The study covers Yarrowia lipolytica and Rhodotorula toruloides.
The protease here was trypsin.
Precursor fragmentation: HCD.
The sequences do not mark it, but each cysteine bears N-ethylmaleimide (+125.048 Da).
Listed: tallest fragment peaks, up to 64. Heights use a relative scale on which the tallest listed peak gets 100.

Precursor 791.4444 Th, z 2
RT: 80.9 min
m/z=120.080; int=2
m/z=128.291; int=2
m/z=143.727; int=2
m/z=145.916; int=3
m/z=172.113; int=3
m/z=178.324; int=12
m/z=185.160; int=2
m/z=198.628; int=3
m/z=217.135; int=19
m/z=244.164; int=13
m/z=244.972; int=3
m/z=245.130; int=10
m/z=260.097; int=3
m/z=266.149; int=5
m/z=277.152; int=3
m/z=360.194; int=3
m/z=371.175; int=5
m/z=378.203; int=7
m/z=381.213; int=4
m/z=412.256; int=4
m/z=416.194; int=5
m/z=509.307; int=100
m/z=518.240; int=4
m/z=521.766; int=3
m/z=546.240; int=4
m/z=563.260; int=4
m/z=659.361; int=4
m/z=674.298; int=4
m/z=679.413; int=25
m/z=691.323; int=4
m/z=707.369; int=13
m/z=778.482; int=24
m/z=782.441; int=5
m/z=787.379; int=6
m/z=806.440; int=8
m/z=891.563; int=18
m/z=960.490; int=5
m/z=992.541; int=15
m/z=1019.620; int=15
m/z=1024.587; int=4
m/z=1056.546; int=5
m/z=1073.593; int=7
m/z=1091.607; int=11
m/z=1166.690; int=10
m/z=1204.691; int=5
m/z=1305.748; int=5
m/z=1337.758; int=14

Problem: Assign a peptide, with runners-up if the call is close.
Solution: MLGNFQLVGIPPAPK
Probability: 99%
Could also be: none close

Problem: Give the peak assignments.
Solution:
120.080	imm. F
217.135	a2
244.164	y2
245.130	b2
266.149	PPA internal
412.256	y4
416.194	b4
509.307	y5
546.240	b5-NH3
563.260	b5
674.298	b6-NH3
679.413	y7
691.323	b6
778.482	y8
782.441	p-H2O^2
787.379	b7-NH3
891.563	y9
960.490	b9
1019.620	y10
1056.546	b10-NH3
1073.593	b10
1166.690	y11
1337.758	y13

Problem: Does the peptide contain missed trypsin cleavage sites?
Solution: No site was missed.